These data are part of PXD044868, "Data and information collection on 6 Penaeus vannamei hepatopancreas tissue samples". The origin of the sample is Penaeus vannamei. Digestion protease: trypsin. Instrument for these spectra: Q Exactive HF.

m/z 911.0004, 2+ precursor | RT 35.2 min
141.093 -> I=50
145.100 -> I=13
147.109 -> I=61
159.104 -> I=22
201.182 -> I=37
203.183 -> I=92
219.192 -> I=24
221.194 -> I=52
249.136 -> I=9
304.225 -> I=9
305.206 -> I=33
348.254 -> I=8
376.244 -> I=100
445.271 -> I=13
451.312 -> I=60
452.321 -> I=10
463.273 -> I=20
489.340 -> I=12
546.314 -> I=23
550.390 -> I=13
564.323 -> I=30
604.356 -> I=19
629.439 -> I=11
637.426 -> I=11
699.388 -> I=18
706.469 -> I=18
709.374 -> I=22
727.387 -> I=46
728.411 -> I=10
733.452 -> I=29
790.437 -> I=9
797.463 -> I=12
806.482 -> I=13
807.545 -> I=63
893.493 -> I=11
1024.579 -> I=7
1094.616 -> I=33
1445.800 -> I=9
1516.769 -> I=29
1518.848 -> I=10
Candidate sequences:
- [iTRAQ8plex]-ASTYPSLC[Carbamidomethyl]SVK[iTRAQ8plex] 0.99
Modified residues: an iTRAQ 8-plex tag on the N-terminus, carbamidomethylation on C8 and an iTRAQ 8-plex tag on K11
Chemical formula: C66[13C]14H133N19[15N]2O24S
Calculated mass: 1819.9963 Da
Explained intensity: 38%
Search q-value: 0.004
Source protein: Carboxypeptidase B (Q20AS8)
Species: Penaeus vannamei
Neutral mass: 1819.986 Da
Order not shown by the fragments: P5-L7
What each peak is:
ion	m/z
y1	451.312
y2	550.390
y3	637.426
y4	797.463
y7	1094.616
b1	376.244
b2	463.273
b3	564.323
b4	727.387
b7	1024.579
y5-17	893.493
b2-18	445.271
b3-18	546.314
b4-18	709.374
a1	348.254